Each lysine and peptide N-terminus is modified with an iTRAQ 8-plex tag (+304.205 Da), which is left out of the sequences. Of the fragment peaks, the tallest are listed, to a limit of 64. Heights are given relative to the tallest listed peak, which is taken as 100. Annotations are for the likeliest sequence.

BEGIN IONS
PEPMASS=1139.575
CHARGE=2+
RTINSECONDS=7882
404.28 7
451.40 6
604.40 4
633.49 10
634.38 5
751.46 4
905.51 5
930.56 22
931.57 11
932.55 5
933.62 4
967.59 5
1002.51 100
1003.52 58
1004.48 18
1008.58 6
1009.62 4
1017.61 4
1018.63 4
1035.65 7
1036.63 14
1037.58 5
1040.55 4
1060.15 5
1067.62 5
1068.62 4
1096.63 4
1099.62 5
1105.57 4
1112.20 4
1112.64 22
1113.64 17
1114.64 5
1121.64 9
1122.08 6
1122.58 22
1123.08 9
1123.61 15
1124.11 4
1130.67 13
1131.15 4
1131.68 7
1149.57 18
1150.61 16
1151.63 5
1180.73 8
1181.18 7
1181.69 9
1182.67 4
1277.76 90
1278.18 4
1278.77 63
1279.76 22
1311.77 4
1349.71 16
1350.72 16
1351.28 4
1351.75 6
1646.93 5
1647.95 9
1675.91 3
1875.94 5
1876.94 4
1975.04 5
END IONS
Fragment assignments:
1130.67 p-H2O++
1180.73 b8+
404.28 b1+
451.40 y1+
1067.62 b7+
967.59 y5+
1311.77 b9+
751.46 b4+
604.40 b3+
1068.62 b7+ isotope
Best hit: VAEFTTNLMEEEEK
Certainty: 0.90
Calculated monoisotopic mass: 2277.1660 Da
Taxon: Rattus norvegicus
Order not shown by the fragments: A2-E3, T5-N7

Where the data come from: Sample source (organism): Rattus norvegicus. Affinity purification of Flag-tagged MEF2A from primary neonatal rat cardiomyocytes was used to define the MEF2A interactome. Conditions of this sample: strain: Sprague Dawley; material: primary neonatal cardiomyocytes; treatment: anti-Flag immunoprecipitation; medium: DMEM/F12 with 10% fetal bovine serum; mixed conditions: 3 Flag-MEF2A transfected and 3 non-transfected control IPs. Enzyme used for proteolysis: trypsin. Mass spectrometer: Orbitrap Fusion. Fragmentation method: CID. Fragment tolerance: 0.5 m/z.